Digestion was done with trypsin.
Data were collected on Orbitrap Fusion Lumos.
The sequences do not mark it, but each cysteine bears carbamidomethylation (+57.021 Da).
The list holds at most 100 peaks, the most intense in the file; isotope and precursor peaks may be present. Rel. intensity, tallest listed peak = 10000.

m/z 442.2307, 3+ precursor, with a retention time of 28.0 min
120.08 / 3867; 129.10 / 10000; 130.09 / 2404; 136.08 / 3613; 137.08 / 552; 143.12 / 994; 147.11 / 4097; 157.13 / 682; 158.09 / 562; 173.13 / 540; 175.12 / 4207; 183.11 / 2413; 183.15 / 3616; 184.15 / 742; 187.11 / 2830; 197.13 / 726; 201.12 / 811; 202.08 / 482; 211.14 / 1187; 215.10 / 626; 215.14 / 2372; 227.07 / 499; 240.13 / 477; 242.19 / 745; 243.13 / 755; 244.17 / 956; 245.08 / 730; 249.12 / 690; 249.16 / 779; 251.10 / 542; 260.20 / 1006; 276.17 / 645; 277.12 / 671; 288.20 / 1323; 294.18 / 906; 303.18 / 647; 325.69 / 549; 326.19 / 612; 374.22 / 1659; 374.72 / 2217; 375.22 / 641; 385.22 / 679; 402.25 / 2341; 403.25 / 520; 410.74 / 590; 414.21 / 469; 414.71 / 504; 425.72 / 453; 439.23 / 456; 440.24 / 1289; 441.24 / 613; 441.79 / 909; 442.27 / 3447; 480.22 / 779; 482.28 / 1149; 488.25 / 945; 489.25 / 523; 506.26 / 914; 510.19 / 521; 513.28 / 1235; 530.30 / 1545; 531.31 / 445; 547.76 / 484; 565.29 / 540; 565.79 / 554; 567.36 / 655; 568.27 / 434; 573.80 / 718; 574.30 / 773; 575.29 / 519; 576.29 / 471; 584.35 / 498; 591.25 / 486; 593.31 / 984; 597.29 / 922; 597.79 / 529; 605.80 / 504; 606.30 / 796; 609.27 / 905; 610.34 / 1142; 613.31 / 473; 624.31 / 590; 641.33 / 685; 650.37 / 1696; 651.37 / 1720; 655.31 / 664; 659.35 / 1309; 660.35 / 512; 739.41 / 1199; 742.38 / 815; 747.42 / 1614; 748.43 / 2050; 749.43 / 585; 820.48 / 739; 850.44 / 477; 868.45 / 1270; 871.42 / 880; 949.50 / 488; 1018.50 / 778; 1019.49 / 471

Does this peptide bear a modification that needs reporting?
No.

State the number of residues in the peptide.
It contains 12 residues.

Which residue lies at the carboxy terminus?
K, lysine.

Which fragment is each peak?
y1 +K	147.11
y2 +I	260.20
y5 +HAV	567.36
y7 +GD	739.41
y8 +E	868.45
y11^2 +EDV	606.30
b2 +LE	243.13
y1-H2O	129.10
y1-NH3	130.09
y2-H2O	242.19
y8-H2O	850.44
y8-H2O^2	425.72
y9-H2O	949.50
y11-H2O^2	597.29
a2	215.14
y11-H2O^2 isotope	597.79

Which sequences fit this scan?
LEDVEGDHAVIK, probability 98%

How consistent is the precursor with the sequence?
The mass error is +2.4 ppm, as the calculated m/z is 442.2296.

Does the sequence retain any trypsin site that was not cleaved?
Count: 0.

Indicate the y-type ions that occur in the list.
y1, y2, y5, y7, y8 and y11.

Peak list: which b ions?
b2.